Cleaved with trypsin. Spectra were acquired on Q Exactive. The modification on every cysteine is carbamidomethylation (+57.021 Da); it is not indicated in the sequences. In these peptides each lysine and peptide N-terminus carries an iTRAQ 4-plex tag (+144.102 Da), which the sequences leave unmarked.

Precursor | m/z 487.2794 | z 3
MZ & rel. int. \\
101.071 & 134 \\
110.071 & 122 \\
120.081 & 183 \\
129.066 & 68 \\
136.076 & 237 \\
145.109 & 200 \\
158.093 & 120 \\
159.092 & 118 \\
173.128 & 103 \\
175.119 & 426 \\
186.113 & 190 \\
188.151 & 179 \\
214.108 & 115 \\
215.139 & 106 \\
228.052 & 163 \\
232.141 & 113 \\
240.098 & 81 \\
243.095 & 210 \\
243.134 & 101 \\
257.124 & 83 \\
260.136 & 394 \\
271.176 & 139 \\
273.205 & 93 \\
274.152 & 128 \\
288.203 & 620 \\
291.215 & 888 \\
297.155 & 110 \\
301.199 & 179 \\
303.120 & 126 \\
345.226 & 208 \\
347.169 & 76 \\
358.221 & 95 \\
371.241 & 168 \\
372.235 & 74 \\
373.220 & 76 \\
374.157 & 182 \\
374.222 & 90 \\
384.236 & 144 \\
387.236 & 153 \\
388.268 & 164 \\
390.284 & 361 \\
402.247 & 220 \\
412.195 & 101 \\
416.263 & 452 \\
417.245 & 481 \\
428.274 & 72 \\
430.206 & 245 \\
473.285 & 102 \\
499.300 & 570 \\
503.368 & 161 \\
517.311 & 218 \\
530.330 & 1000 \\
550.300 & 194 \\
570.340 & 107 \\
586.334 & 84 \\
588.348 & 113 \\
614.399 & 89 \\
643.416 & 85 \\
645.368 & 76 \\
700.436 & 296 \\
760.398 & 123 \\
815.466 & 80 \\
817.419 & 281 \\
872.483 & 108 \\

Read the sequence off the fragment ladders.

Precursor (3+) at m/z 487.2794: neutral mass 1458.816 Da.

y-ion series, C-terminus onward, starting at 19.018 (water plus a proton):
y1 175.119: +156.101 = R
y2 288.203: +113.084 = L/I
y3 417.245: +129.042 = E
y4 530.330: +113.085 = L/I
y5 643.416: +113.086 = L/I
y6 700.436: +57.020 = G
y7 815.466: +115.030 = D
y8 872.483: +57.017 = G
The last y ion falls 587.34 short of MH+, which corresponds to a gap, not read here

b ladder, starting at 1.007 for a proton, read from the N-terminus:
b1 232.141: +231.134 = S with the terminal +144.10
b2 345.226: +113.085 = L/I
b3 416.263: +71.037 = A
b4 517.311: +101.048 = T
b5 588.348: +71.037 = A
b6 645.368: +57.020 = G
b7 760.398: +115.030 = D
b8 817.419: +57.021 = G

Peptide matched to the spectrum: SLATAGDGLIELR, computed mass 1458.816 Da. The masses do not tell L from I, so that choice is not read from the ladders.

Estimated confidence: almost certain
Fragment matches: 101.071 (int(AG-CO)), 129.066 (int(AG)), 145.109 (tag ion), 158.093 (y1-NH3), 175.119 (y1), 215.139 (int(IE-CO)), 232.141 (b1), 243.134 (int(IE)), 271.176 (y2-NH3), 288.203 (y2), 345.226 (b2), 388.268 (a3), 416.263 (b3), 417.245 (y3), 499.300 (b4-H2O), 517.311 (b4), 530.330 (y4), 570.340 (b5-H2O), 588.348 (b5), 643.416 (y5), 645.368 (b6), 700.436 (y6), 760.398 (b7), 815.466 (y7), 817.419 (b8), 872.483 (y8)